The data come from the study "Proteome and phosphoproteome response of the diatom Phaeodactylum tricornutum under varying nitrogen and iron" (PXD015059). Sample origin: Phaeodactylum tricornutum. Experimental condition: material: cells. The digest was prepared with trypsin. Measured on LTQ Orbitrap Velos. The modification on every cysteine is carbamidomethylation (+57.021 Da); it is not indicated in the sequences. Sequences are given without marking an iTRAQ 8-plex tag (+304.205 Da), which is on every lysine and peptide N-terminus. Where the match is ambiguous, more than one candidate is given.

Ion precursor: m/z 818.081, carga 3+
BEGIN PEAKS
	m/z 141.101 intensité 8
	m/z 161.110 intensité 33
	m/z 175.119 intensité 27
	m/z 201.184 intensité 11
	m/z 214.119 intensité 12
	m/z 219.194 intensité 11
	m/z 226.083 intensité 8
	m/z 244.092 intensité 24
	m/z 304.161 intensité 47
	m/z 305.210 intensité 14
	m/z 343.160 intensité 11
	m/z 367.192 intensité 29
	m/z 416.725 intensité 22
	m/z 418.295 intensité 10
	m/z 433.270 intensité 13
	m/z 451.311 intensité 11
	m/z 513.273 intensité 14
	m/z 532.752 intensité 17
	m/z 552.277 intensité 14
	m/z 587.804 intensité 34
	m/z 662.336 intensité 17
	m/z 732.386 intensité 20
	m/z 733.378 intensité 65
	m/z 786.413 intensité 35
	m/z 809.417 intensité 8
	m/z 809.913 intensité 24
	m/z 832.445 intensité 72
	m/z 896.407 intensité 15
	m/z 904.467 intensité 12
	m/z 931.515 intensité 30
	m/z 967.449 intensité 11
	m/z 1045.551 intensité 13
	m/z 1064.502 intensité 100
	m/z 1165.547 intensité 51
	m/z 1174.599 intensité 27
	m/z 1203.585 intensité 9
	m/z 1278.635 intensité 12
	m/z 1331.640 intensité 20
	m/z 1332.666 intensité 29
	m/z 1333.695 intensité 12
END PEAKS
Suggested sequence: GGENAVVNEITPATQDYVDR
Chance of being right: 99%
Lower-ranked matches: none close
Chemical formula: C97[13C]7H166N29[15N]O38
Monoisotopic mass: 2451.2185 Da
Neutral mass: 2451.221 Da
Stretches of unproven order: G1-N4, T14-D16, Y17-D19
Fragment annotation: 175.119 y1, 214.119 int(VN), 226.083 int(EN-18), 244.092 int(EN), 305.210 tag ion, 343.160 int(VNE), 532.752 y9^2, 552.277 y4, 662.336 b4, 733.378 b5, 832.445 b6, 896.407 y7, 931.515 b7, 967.449 y8, 1045.551 b8, 1064.502 y9, 1165.547 y10, 1174.599 b9, 1278.635 y11